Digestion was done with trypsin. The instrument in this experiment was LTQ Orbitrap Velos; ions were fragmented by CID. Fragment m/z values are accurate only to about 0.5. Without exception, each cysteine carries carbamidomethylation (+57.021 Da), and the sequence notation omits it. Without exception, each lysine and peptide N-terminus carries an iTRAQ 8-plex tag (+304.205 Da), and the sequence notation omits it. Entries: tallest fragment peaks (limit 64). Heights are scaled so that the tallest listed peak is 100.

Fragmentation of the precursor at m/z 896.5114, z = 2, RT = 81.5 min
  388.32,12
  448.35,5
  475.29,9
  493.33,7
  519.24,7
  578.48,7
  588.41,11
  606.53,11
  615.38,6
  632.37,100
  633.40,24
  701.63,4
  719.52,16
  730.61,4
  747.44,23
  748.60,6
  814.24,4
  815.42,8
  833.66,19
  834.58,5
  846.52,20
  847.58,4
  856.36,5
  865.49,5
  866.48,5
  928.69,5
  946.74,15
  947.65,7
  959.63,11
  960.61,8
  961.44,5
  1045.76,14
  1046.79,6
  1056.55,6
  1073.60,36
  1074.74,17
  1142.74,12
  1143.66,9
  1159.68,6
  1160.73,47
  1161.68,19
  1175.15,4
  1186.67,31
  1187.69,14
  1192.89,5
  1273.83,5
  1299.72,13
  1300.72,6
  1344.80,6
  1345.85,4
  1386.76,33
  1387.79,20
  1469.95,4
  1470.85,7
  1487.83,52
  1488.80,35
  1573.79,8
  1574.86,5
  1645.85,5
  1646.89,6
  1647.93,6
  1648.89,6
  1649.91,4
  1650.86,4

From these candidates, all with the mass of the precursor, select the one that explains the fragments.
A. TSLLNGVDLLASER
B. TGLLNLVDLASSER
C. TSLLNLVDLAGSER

TSLLNLVDLAGSER, candidate C. Totals of matched b and y ions: 10 for A, 2 for B and 20 for C.

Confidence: firm, 99%
Peak labels: {"632.37": "y6", "1160.73": "b8", "1073.60": "y10", "1386.76": "y13", "1186.67": "y11", "633.40": "y6 M+1", "747.44": "y7", "846.52": "y8", "1387.79": "y13 M+1", "833.66": "b5", "1161.68": "b8 M+1", "1074.74": "y10 M+1", "719.52": "b4", "946.74": "b6", "1187.69": "y11 M+1", "1045.76": "b7", "1299.72": "y12", "1142.74": "b8-H2O", "959.63": "y9", "588.41": "b3-H2O", "606.53": "b3", "475.29": "b2-H2O", "960.61": "y9 M+1", "815.42": "b5-H2O", "1470.85": "b12-H2O", "493.33": "b2", "947.65": "b6 M+1", "578.48": "a3", "519.24": "y5", "1344.80": "b10", "615.38": "y6-NH3", "1046.79": "b7 M+1", "1056.55": "y10-NH3", "1300.72": "y12 M+1", "748.60": "y7 M+1", "1273.83": "b9", "448.35": "y4", "928.69": "b6-H2O", "834.58": "b5 M+1", "1345.85": "b10 M+1", "847.58": "y8 M+1", "701.63": "b4-H2O"}